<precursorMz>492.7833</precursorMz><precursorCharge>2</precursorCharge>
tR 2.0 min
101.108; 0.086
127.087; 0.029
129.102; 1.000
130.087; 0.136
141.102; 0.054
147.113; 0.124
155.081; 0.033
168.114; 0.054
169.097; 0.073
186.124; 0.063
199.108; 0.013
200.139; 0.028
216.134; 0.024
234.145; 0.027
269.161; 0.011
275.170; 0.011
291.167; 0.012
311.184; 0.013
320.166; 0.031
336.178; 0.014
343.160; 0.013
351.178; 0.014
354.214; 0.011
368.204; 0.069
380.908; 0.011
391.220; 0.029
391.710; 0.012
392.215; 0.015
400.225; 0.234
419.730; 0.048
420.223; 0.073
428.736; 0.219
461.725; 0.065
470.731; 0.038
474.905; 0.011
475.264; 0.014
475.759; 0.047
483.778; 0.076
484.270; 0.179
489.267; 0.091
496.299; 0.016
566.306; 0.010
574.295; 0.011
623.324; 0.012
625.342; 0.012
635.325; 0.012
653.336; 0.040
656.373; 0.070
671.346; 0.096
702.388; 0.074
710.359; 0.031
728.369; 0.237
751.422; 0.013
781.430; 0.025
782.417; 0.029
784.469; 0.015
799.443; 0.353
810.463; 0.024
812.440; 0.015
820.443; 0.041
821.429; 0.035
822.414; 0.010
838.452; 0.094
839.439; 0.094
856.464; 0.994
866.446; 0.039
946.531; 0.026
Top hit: KGPGRPTGSK (prob. 99%)
PTMs: none
Molecular formula: C41H73N15O13
Theoretical neutral mass: 983.5512 Da
Precursor mass error: +0.8 ppm
Explained intensity: 82%
Cleavages seen: 8 of 9
Protein: High mobility group protein B2 (Hmgb2, P30681)
Protein's organism: Mus musculus
Residues whose order the peaks leave open: G4-R5
Assignments: 101.108 is a1; 127.087 is GP-28 internal; 129.102 is y1-18; 130.087 is y1-17; 147.113 is y1; 155.081 is GP internal; 168.114 is b2-18; 169.097 is b2-17; 186.124 is b2; 199.108 is PT internal; 216.134 is y2-18; 234.145 is y2; 291.167 is y3; 311.184 is PGR internal; 343.160 is PTGS internal; 368.204 is GPGR internal; 391.220 is y8-18(2+); 391.710 is y8-17(2+); 392.215 is y4; 400.225 is y8(2+); 419.730 is b9(2+); 420.223 is y9-17(2+); 428.736 is y9(2+); 483.778 is precursor-18(2+); 484.270 is precursor-17(2+); 489.267 is y5; 496.299 is b5; 566.306 is PGRPTG internal; 702.388 is y7; 751.422 is b8; 781.430 is y8-18; 782.417 is y8-17; 799.443 is y8; 810.463 is a9; 820.443 is b9-18; 821.429 is b9-17; 838.452 is b9; 839.439 is y9-17; 856.464 is y9

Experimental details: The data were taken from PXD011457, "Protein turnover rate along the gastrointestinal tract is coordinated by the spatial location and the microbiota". The sample was sourced from Mus musculus. The proteins had been digested by trypsin. Fragmented by HCD.